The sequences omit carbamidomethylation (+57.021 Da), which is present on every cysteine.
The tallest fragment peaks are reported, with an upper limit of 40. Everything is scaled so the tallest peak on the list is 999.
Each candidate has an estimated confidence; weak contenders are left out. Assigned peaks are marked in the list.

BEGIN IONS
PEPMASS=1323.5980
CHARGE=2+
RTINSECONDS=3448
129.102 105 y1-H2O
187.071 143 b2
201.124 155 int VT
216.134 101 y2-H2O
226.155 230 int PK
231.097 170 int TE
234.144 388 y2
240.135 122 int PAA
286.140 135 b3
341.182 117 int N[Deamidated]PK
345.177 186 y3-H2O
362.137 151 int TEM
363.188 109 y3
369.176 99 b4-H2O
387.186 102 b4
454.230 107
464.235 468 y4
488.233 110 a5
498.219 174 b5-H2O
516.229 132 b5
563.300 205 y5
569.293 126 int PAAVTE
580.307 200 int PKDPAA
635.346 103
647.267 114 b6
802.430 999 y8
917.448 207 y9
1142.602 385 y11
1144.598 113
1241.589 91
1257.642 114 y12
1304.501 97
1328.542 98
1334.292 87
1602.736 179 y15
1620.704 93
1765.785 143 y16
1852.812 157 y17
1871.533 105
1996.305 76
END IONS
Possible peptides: {"GEVTEMFSYEESN[Deamidated]PKDPAAVTESK": "98%"}
Modified residues: deamidation on N13
Elemental formula: C113H172N26O45S
Theoretical neutral mass: 2645.1691 Da
Bond coverage: 16 of 23
Protein's organism: Homo sapiens
Precursor neutral mass: 2645.181 Da

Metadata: organism=Homo sapiens. Sample conditions: clinical group: histologically normal; time: adult; material: urinary bladder; extract: basic reversed-phase peptide fractionation; method: basic reversed-phase fractionation, LTQ Orbitrap Elite; fraction: 23. Cleavage enzyme: trypsin. The method of fragmentation was HCD.